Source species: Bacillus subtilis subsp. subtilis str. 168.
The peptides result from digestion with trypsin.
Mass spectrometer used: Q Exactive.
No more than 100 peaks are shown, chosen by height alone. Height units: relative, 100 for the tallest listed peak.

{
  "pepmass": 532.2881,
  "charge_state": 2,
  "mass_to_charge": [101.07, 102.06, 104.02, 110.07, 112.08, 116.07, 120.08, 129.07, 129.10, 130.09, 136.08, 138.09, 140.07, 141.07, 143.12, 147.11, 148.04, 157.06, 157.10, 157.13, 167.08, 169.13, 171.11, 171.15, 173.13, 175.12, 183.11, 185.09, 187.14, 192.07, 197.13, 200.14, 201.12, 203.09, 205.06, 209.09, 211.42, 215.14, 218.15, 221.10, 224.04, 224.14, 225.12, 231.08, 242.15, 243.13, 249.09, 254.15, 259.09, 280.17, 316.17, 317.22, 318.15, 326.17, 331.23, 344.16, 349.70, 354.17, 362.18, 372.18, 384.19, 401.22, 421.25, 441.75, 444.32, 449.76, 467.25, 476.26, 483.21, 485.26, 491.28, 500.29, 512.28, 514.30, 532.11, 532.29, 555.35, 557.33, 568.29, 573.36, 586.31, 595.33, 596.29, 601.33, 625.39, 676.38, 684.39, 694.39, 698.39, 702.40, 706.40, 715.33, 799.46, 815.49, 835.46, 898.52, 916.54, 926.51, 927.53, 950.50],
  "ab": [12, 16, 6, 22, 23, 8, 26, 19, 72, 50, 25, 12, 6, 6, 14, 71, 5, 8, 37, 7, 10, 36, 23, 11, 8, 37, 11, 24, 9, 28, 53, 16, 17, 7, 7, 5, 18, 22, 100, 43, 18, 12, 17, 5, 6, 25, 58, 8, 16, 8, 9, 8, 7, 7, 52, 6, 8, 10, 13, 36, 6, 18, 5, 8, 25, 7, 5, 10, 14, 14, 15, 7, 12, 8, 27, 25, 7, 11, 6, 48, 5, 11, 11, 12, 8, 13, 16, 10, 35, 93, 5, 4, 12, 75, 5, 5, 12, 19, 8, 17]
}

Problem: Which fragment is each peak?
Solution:
- 147.11: y1 +K
- 218.15: y2 +A
- 331.23: y3 +L
- 444.32: y4 +I
- 573.36: y5 +E
- 702.40: y6 +E
- 815.49: y7 +L
- 916.54: y8 +T
- 249.09: b2 +M(ox)T
- 362.18: b3 +L
- 129.10: y1-H2O
- 130.09: y1-NH3
- 200.14: y2-H2O
- 201.12: y2-NH3
- 555.35: y5-H2O
- 684.39: y6-H2O
- 898.52: y8-H2O
- 449.76: y8-H2O++
- 185.09: b2-CH4SO
- 231.08: b2-H2O
- 344.16: b3-H2O
- 221.10: a2
- 500.29: precursor-CH4SO++
- 532.29: precursor++
- 354.17: int. LEE-H2O
- 372.18: int. LEE
- 485.26: int. LEEI
- 102.06: imm E

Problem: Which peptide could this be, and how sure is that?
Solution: M(ox)TLEEILAK
Assignment confidence: 99%
Runners-up: none in contention

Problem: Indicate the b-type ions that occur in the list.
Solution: b2 and b3.

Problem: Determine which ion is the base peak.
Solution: The ion observed at m/z 218.15 is y2. It represents the last 2 residues (AK), charge 1+.

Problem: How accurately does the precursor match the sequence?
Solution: A theoretical m/z of 532.2888 puts the error at -1.4 ppm.